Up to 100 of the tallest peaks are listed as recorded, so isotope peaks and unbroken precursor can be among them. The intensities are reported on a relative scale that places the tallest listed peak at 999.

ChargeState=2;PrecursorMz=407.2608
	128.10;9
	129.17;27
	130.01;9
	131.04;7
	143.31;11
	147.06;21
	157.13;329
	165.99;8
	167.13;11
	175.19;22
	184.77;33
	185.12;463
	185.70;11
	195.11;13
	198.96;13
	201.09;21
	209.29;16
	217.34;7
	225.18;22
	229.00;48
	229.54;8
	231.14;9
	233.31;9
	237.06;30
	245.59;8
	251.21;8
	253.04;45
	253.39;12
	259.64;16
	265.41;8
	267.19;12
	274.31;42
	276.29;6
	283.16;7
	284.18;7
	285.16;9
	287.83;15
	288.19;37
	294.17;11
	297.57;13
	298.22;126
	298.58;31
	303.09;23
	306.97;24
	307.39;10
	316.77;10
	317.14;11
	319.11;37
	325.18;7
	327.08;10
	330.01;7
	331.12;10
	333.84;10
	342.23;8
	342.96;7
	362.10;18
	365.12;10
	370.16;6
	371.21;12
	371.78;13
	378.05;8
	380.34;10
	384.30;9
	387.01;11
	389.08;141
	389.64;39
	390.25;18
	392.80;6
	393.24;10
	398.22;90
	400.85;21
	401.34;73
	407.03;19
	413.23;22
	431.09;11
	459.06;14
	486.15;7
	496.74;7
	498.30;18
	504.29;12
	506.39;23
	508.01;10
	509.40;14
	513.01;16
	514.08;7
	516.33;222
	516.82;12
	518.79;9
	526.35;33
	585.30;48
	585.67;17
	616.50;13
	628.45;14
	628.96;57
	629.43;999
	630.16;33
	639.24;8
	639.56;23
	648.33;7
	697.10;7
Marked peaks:
y1	175.19
y2	288.19
y3	401.34
y4	516.33
y5	629.43
b2	185.12
b3	298.22
b4	413.23
b5	526.35
b6	639.56
a2 or y1-H2O	157.13
p-H2O²⁺	398.22
First choice: AIIDLIR
Chance of being right: 0.80
Alternatives: ALLDLLR 0.15
These differ only by I and L, which have the same mass.

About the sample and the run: Source species: Prymnesium parvum. The sample: strain: 12B1; material: lyophilized cell pellet; extract: tryptic peptides (urea/SDS lysate). The protease used was trypsin. Mass spectrometer: Orbitrap Fusion. Fragmentation method: CID. Fragment masses are of low resolution, good to about 0.5 m/z.